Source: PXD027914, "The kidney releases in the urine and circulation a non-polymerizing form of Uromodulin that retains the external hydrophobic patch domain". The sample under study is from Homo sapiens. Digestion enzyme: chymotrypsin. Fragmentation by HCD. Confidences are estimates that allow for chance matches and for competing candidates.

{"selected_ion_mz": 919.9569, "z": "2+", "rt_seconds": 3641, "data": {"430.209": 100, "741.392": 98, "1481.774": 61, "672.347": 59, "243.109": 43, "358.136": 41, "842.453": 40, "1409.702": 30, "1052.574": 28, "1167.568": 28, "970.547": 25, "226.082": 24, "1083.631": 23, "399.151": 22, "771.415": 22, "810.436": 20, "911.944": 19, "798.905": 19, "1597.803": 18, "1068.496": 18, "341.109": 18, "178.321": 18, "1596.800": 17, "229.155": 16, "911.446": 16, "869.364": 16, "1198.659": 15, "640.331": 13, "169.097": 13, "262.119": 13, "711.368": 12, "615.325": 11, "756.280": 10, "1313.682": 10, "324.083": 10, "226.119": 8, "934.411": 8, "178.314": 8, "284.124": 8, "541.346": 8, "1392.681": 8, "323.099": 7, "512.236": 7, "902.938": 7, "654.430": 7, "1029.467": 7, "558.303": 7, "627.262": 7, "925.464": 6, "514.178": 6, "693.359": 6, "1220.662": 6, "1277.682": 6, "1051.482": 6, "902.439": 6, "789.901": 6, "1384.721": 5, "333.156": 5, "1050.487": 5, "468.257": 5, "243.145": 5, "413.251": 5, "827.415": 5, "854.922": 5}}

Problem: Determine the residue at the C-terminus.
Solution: W (tryptophan).

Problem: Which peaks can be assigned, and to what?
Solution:
262.119	y2 +GW
333.156	y3 +A
430.209	y4 +P
558.303	y5 +K
615.325	y6 +G
672.347	y7 +G
771.415	y8 +V
842.453	y9 +A
970.547	y10 +K
1083.631	y11 +L
1198.659	y12 +D
1313.682	y13 +D
1384.721	y14 +A
1481.774	y15 +P
741.392	y15^2+
1596.800	y16 +D
798.905	y16^2+
243.109	b2 +NQ
358.136	b3 +D
756.280	b7
869.364	b8 +L
1068.496	b10 +KA
1167.568	b11 +V
1409.702	b14 +GGK
789.901	y16-18^2+
226.082	b2-17
341.109	b3-17
1050.487	b10-18
1392.681	b14-17
911.446	precursor-17^2+
169.097	int(PA)
226.119	int(PAG)
243.145	int(GGK)
284.124	int(DPA)
399.151	int(DPAD)
512.236	int(PADDL)
640.331	int(PADDLK)
911.944	precursor-17^2+ iso1
1051.482	b10-18 iso1
1597.803	y16 iso1

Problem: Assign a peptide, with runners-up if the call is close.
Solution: NQDPADDLKAVGGKPAGW
Estimated confidence: high, 99%
Could also be: -

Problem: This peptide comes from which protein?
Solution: IgGFc-binding protein (FCGBP, Q9Y6R7), residues 2215 to 2232.

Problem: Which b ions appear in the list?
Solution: b2, b3, b7, b8, b10, b11 and b14.